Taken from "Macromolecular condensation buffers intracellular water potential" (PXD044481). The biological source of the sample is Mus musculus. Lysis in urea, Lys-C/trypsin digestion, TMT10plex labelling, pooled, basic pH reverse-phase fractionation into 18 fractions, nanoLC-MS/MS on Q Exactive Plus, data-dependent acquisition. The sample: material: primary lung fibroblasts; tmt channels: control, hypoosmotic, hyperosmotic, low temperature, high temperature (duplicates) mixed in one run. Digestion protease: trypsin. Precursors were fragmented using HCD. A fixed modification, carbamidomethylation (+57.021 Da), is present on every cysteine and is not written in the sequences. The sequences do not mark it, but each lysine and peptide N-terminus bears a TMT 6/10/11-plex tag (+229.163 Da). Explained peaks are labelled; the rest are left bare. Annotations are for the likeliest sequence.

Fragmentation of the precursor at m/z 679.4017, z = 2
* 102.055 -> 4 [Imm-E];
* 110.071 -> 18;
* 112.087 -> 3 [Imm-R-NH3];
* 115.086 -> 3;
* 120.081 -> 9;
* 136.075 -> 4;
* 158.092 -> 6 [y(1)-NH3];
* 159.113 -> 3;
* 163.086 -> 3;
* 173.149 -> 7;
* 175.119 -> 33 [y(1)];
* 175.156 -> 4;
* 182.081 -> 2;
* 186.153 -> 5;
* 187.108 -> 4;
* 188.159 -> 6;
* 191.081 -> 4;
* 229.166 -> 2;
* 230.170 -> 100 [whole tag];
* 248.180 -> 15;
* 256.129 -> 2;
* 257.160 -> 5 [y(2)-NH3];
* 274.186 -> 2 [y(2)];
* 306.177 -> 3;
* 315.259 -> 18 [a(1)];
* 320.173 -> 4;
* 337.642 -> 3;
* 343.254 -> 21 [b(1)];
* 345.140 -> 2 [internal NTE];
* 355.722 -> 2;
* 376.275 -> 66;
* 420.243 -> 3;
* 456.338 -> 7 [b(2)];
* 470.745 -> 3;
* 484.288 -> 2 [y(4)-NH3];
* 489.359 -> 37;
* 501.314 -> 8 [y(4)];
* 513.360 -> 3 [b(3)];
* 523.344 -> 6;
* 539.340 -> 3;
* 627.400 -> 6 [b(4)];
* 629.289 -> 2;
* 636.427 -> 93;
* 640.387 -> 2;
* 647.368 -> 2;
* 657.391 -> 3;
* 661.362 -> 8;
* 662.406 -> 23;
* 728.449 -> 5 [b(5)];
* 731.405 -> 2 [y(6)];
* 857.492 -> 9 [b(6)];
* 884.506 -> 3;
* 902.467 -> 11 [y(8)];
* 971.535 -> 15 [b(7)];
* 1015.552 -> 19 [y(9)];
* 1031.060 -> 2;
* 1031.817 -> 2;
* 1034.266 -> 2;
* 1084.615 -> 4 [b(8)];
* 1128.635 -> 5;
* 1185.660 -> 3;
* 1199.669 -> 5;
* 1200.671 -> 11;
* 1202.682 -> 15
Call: IIGNTENLVR - confident, 99%
Modifications: only the fixed ones; Elemental formula: C56[13C]4H105N16[15N]O18; Theoretical neutral mass: 1356.7928 Da; Precursor error: -2.9 ppm; Matched intensity: 41%; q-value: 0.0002; Organism: Mus musculus; Order not fixed by the main ion series: none